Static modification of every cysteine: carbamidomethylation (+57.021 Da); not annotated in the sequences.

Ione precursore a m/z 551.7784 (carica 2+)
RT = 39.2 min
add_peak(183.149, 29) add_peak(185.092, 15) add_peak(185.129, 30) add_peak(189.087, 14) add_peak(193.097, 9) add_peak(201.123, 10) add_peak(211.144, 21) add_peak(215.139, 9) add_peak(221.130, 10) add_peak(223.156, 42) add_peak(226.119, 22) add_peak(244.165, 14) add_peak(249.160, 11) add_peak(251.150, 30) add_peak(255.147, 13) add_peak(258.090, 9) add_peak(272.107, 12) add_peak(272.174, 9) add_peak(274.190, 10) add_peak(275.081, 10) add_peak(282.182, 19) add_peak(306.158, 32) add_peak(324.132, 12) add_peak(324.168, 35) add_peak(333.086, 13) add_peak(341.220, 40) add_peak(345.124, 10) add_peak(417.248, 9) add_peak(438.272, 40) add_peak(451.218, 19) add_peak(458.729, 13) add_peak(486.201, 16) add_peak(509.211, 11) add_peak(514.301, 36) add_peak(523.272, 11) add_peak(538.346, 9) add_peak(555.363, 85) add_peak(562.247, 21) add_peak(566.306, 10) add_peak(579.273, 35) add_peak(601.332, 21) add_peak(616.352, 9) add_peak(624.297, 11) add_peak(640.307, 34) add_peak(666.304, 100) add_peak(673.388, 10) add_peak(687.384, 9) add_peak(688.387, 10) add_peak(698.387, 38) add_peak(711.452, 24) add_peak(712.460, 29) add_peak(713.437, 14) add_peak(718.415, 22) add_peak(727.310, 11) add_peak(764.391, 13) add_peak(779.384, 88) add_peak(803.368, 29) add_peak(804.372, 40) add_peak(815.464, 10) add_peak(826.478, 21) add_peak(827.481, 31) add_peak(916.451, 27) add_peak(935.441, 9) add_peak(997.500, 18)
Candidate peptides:
1) SVHLSPCFR (0.98)
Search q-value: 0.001
What each peak is: 306.158 b3-H2O | 324.168 b3 | 345.124 int SPC | 458.729 y7²⁺ | 562.247 y4-NH3 | 579.273 y4 | 666.304 y5 | 779.384 y6 | 916.451 y7 | 997.500 y8-H2O

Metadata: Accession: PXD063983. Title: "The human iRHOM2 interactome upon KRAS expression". In terms of species, the sample is from Homo sapiens. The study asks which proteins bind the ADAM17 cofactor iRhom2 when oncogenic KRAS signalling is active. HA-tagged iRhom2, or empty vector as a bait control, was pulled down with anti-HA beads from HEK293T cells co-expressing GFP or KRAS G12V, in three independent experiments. Recorded for this sample: material: cells (anti-HA immunoprecipitate); genotype: HA-iRhom2 wild type; treatment: GFP control; medium: DMEM high glucose with 10% FBS; extract: anti-HA pull-down, on-bead tryptic digest. Digestion protease: trypsin. Measured on Q Exactive (HCD).